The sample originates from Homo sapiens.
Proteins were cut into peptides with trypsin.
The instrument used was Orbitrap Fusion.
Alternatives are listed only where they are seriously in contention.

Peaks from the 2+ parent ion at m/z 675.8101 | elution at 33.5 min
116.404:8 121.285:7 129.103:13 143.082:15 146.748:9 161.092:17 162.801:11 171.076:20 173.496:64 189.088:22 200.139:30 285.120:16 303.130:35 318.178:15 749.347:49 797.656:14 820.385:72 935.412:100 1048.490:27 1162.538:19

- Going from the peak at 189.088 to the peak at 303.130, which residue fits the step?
  The difference is 114.042, which corresponds to asparagine (N), residue mass 114.043.

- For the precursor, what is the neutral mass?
  1349.606 Da = 2 × (m/z − 1.00728).

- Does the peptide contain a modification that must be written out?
  None to report.

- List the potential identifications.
  STNLDASENTGNK (0.99)

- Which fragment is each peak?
  129.103 y1-H2O, 161.092 a2, 171.076 b2-H2O, 189.088 b2, 285.120 b3-H2O, 303.130 b3, 318.178 y3, 749.347 y7, 820.385 y8, 935.412 y9, 1048.490 y10, 1162.538 y11

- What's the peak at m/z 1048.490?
  At m/z 1048.490: y10, corresponding to the last 10 residues (LDASENTGNK), charge 1+.